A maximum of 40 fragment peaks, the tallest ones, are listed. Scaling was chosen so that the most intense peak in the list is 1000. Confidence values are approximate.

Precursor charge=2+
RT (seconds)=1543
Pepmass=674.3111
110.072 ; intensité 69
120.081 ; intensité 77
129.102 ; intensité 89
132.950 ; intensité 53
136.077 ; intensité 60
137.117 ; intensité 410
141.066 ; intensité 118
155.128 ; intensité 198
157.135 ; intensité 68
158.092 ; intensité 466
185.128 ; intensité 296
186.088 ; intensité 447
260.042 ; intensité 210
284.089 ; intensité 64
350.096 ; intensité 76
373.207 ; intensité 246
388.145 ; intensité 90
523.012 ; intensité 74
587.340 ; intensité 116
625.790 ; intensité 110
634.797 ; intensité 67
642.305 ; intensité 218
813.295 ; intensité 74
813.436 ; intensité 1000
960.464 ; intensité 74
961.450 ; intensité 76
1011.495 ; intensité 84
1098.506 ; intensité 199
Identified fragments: y1 at 185.128, y3 at 373.207, y5 at 587.340, y7 at 813.436, y8 at 960.464, b2 at 186.088, b4 at 388.145, y9-64 at 1011.495, a2 at 158.092
ID: NASDM[Oxidation]PETITSR[Label:13C(6)15N(4)]
Match confidence: 0.99
Modified residues: oxidation on M5 and a heavy SILAC label on R12
Theoretical neutral mass: 1346.6012 Da
Precursor error: +4.8 ppm
Matched intensity: 55%
Cleavages seen: 6 of 11
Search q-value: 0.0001
Protein match: Signal peptide peptidase (HM13, Q8TCT9)
Location: 62-73

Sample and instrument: Sample details: organism: Homo sapiens; hepatitis C virus; strain: Huh7.5; material: cell lysate streptavidin pull-down; extract: biotinylated proteins, streptavidin enrichment, in-gel trypsin digest. The protease here was trypsin. How were the spectra acquired? On Q Exactive, using HCD.